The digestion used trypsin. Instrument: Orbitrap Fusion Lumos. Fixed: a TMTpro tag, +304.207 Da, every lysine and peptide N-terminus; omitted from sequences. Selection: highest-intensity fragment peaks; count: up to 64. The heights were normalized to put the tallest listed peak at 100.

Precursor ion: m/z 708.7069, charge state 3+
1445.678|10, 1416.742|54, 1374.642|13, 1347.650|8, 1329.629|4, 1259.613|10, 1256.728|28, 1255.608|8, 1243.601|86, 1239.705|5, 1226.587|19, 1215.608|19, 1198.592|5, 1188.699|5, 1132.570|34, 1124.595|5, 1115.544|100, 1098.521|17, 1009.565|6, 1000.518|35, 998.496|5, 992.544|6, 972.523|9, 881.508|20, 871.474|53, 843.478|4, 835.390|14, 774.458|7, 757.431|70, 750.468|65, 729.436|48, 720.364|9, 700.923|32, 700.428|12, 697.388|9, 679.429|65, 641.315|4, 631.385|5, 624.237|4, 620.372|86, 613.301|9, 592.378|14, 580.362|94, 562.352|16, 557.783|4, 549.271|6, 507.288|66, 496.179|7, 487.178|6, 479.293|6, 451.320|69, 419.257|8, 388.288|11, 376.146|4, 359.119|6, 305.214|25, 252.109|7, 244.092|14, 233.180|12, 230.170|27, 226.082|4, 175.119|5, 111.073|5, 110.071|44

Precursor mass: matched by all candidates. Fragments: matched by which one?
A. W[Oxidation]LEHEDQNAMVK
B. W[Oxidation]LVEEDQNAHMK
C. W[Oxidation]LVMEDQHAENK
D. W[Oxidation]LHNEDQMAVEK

W[Oxidation]LHNEDQMAVEK, listed as D. Counting the matched b and y ions gives 3 for A, 3 for B, 3 for C and 16 for D.

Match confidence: fairly high, 90%
Fragment assignments:
ion	m/z
imm(H)	110.071
imm(H) iso1	111.073
NE-H2O internal	226.082
NE internal	244.092
HN internal	252.109
intact tag	305.214
NED internal	359.119
y1	451.320
a1	479.293
NEDQ internal	487.178
HNED internal	496.179
b1	507.288
b6-H2O(2+)	549.271
y2-H2O	562.352
y2	580.362
a2	592.378
b7-H2O(2+)	613.301
b2	620.372
y3	679.429
a3	729.436
y4	750.468
b3	757.431
a4	843.478
b4	871.474
y5	881.508
a5	972.523
y6-NH3	992.544
b5	1000.518
y6	1009.565
b6-NH3	1098.521
b6	1115.544
y7	1124.595
a7	1215.608
b7	1243.601
b8	1374.642
b9	1445.678